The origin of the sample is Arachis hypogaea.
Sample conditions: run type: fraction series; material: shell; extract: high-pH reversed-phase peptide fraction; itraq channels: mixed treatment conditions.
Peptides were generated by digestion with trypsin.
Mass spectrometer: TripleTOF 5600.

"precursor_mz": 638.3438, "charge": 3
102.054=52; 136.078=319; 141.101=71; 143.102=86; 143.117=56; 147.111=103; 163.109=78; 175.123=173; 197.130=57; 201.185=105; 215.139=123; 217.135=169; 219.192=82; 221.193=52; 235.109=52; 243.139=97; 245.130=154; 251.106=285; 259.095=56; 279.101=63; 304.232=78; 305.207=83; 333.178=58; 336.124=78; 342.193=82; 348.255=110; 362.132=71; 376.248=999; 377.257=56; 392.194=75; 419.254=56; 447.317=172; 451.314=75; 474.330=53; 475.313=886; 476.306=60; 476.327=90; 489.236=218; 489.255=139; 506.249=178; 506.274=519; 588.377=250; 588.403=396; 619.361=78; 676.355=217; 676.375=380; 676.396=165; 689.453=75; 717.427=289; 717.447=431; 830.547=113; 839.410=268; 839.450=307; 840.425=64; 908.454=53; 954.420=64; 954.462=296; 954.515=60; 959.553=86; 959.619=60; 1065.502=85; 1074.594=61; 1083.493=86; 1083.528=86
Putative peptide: (+304.21)-AVIELEN(+0.98)YGLPFSR
Match confidence: almost certain, 99%
Other possibilities: n/a
Calculated mass: 1912.0249 Da | Precursor error: -8.0 ppm | Intensity explained: 56% | Backbone bonds with an ion: 10 of 13 | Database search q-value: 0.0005
Ions assigned:
102.054=52 Imm-E; 136.078=319 Imm-Y; 141.101=71 unknown; 143.102=86 unknown; 143.117=56 unknown; 147.111=103 unknown; 163.109=78 unknown; 175.123=173 unknown; 197.130=57 unknown; 201.185=105 unknown; 215.139=123 unknown; 217.135=169 unknown; 219.192=82 unknown; 221.193=52 unknown; 235.109=52 int FS; 243.139=97 unknown; 245.130=154 y4-NH3++; 251.106=285 unknown; 259.095=56 unknown; 279.101=63 unknown; 304.232=78 unknown; 305.207=83 unknown; 333.178=58 unknown; 336.124=78 unknown; 342.193=82 unknown; 348.255=110 a1; 362.132=71 unknown; 376.248=999 b1; 377.257=56 unknown; 392.194=75 y3-NH3; 419.254=56 unknown; 447.317=172 a2; 451.314=75 unknown; 474.330=53 unknown; 475.313=886 b2; 476.306=60 unknown; 476.327=90 unknown; 489.236=218 y4-NH3; 489.255=139 unknown; 506.249=178 unknown; 506.274=519 y4; 588.377=250 unknown; 588.403=396 b3; 619.361=78 y5; 676.355=217 unknown; 676.375=380 y6; 676.396=165 unknown; 689.453=75 unknown; 717.427=289 unknown; 717.447=431 b4; 830.547=113 unknown; 839.410=268 unknown; 839.450=307 y7; 840.425=64 unknown; 908.454=53 unknown; 954.420=64 unknown; 954.462=296 y8; 954.515=60 unknown; 959.553=86 b6; 959.619=60 unknown; 1065.502=85 y9-H2O; 1074.594=61 b7; 1083.493=86 y9; 1083.528=86 unknown